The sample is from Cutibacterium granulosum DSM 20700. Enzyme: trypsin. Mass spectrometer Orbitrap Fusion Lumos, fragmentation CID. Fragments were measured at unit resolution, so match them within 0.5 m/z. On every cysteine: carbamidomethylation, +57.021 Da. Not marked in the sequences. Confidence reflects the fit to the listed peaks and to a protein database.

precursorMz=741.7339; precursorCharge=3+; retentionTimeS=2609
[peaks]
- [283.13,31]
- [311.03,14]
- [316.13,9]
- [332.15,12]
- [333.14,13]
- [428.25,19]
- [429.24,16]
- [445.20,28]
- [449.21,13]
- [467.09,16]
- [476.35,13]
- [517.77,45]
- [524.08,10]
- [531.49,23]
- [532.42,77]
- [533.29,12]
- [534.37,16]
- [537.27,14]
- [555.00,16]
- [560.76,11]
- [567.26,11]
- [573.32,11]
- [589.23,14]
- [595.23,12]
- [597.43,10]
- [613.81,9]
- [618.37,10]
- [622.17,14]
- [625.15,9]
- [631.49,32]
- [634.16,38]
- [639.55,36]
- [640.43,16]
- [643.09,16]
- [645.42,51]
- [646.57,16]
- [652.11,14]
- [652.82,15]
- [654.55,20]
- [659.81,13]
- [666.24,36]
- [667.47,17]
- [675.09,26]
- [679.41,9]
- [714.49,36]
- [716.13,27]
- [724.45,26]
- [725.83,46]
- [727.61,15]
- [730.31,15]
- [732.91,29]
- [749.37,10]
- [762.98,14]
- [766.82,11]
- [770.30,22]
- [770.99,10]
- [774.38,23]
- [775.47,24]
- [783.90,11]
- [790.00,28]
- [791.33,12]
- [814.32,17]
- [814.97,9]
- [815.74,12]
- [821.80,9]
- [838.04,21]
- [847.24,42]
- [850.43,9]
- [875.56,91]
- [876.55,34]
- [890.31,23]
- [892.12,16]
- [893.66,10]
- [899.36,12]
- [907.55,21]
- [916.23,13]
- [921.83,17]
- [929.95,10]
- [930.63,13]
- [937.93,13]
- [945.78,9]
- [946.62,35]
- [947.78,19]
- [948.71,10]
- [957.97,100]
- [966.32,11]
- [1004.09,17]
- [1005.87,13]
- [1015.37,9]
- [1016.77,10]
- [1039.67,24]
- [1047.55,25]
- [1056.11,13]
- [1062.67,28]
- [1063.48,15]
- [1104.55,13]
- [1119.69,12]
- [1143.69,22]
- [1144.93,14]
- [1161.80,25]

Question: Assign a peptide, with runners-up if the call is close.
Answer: ILM(+15.99)HQPLGGVGGTATEISINAK
Probability correct: 0.99

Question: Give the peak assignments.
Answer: 875.56 y(8), 532.42 y(5), 645.42 y(6), 725.83 b(15)++, 639.55 b(13)++ or b(5), 946.62 y(9), 876.55 y(8) isotope, 790.00 b(16)++, 1062.67 b(10), 675.09 b(14)++, 1047.55 y(10), 1161.80 y(12), 774.38 y(7), 890.31 b(18)++, 947.78 y(9) isotope, 646.57 y(6) isotope, 1063.48 b(10) isotope, 589.23 b(12)++, 1104.55 y(11), 332.15 y(3), 533.29 y(5) isotope, 1119.69 b(11)